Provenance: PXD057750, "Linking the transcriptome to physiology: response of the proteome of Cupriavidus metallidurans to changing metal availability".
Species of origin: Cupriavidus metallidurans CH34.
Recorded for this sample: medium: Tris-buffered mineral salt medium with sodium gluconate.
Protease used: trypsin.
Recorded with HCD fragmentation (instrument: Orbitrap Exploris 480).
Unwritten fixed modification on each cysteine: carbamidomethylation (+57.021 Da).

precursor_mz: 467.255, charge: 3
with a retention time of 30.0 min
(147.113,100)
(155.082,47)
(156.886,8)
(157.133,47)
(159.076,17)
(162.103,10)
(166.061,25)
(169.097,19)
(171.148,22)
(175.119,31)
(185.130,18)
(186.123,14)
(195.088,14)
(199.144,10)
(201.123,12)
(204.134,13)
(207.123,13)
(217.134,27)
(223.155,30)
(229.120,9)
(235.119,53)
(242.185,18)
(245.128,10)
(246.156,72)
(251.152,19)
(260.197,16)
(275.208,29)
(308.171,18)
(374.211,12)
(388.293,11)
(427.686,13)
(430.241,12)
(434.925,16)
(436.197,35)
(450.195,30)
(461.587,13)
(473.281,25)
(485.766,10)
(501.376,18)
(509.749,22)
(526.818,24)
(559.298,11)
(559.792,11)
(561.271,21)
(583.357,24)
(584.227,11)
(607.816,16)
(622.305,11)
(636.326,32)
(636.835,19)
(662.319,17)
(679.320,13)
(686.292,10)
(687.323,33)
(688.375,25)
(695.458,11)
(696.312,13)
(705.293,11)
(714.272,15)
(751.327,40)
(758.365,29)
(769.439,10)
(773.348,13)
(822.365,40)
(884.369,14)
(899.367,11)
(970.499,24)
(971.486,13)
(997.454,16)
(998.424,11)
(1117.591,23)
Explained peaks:
  147.113 y1 +K
  275.208 y2 +K
  388.293 y3 +L
  501.376 y4 +L
  695.458 y6 +GH
  970.499 y8 +CD
  485.766 y8²⁺
  1117.591 y9 +F
  559.298 y9²⁺
  607.816 y10²⁺ +P
  636.326 y11²⁺ +G
  186.123 b2 +KG
  430.241 b4 +PF
  705.293 b6 +CD
  899.367 b8 +GH
  450.195 b8²⁺
  169.097 b2-NH3
  461.587 precursor-NH3³⁺
  308.171 internal-GHL
Peptide call: KGPFCDGHLLKK
How sure: 0.99
Alternative assignments: none
Chemical formula: C63H102N18O16S | Calculated mass: 1398.7442 Da | Taxon: Cupriavidus metallidurans